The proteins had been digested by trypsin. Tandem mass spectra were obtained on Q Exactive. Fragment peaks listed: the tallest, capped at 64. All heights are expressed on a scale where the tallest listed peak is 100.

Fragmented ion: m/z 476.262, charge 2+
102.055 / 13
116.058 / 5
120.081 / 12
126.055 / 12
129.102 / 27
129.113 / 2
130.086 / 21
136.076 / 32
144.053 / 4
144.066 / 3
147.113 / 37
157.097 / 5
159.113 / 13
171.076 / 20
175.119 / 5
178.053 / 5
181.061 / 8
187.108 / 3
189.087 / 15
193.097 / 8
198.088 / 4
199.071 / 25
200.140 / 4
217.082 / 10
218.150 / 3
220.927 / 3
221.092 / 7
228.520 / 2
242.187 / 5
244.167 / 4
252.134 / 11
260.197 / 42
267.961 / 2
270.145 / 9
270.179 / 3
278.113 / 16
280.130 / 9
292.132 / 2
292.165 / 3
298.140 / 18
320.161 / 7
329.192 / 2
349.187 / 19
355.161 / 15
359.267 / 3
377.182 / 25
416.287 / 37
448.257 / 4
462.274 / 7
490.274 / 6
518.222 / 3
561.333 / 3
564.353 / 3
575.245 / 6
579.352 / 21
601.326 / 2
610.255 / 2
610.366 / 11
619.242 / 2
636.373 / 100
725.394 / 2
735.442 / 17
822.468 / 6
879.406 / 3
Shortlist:
* ESVGYGVIK (confident, 99%)
Bonds covered: 8 of 8
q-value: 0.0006
Measured neutral mass: 950.509 Da
Fragment ions: 636.373: y6, 260.197: y2, 416.287: y4, 147.113: y1, 136.076: imm. Y, 129.102: y1-H2O, 199.071: b2-H2O, 377.182: int VGYG, 130.086: y1-NH3, 579.352: y5, 298.140: b3-H2O, 735.442: y7, 278.113: int GYG, 189.087: a2, 355.161: b4-H2O, 159.113: int SV-CO, 102.055: a1, 217.082: b2, 193.097: int GY-CO, 221.092: int GY, 320.161: int VGY, 575.245: b6-H2O, 822.468: y8, 242.187: y2-H2O, 157.097: int VG, 359.267: y3, 187.108: int SV, 518.222: b5-H2O